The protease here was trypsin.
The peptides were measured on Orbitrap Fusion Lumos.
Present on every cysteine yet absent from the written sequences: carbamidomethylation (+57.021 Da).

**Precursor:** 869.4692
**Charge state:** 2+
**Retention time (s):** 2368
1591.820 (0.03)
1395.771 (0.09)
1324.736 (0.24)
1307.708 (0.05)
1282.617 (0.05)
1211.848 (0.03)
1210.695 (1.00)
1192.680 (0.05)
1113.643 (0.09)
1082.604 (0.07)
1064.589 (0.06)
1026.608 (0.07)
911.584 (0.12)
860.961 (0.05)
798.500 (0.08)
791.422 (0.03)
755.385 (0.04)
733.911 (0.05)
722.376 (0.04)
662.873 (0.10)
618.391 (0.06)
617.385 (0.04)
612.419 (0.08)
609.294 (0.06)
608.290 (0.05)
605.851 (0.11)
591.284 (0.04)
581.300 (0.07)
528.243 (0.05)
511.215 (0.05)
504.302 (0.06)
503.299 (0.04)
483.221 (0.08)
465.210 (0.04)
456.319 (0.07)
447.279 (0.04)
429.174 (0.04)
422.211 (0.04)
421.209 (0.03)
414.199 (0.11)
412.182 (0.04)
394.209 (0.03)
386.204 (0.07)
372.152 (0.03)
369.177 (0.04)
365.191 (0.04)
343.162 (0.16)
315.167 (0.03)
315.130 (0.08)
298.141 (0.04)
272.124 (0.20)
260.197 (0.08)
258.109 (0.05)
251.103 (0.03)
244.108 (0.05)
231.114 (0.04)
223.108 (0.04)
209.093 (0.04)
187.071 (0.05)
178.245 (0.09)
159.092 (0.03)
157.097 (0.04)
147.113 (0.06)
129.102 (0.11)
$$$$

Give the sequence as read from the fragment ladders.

Since the precursor at m/z 869.4692 has charge 2+, its neutral mass is 1736.924 Da.

y ladder, read from the C-terminal end, beginning with water plus a proton (19.018):
y1 147.113: +128.095 = K
y2 260.197: +113.084 = L/I
y4 456.319: +196.122 = a gap (could be P + V, in either order)
y5 612.419: +156.100 = R
y6 798.500: +186.081 = W
y7 911.584: +113.084 = L/I
y8 1026.608: +115.024 = D
y9 1113.643: +87.035 = S
y10 1210.695: +97.052 = P
y11 1324.736: +114.041 = N
y12 1395.771: +71.035 = A
Subtract the last y ion from the whole peptide (MH+): 342.16 = an unassigned stretch

b series, read from the N-terminus, starting from a proton (1.007):
b ion 157.097: +156.090 = a gap (could be R, or G + V, in either order)
b ion 272.124: +115.027 = D
b ion 343.162: +71.038 = A
b ion 414.199: +71.037 = A
b ion 528.243: +114.044 = N
b ion 1282.617: +754.374 = an unassigned stretch
b ion 1591.820: +309.203 = an unassigned stretch
Beyond the last b ion, up to the whole peptide (MH+, less water): 128.10 = K

Together the steps give [gap 156.090]DAANPSDLWR[gap 196.122]LK, with each open stretch written as its mass. L = Leu or Ile.

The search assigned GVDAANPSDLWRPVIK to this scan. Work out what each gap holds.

Gap 156.090 -> GV (156.090)
Gap 196.122 -> PV (196.121)
Total: 1736.921 Da calculated, 1736.924 Da from the precursor.

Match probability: 99%
Fragment assignments:
  129.102 a_2
  147.113 y_1
  157.097 b_2
  159.092 immonium W
  187.071 internal DA
  258.109 internal DAA
  260.197 y_2
  272.124 b_3
  315.167 a_4
  343.162 b_4
  372.152 internal DAAN
  386.204 a_5
  414.199 b_5
  456.319 y_4
  511.215 b_6-NH3
  528.243 b_6
  605.851 y_10^2
  612.419 y_5
  662.873 y_11^2
  733.911 y_13^2
  755.385 internal PSDLWR
  791.422 y_14^2
  798.500 y_6
  860.961 parent-NH3^2
  911.584 y_7
  1026.608 y_8
  1113.643 y_9
  1192.680 y_10-H2O
  1210.695 y_10
  1282.617 b_12
  1307.708 y_11-NH3
  1324.736 y_11
  1395.771 y_12
  1591.820 b_15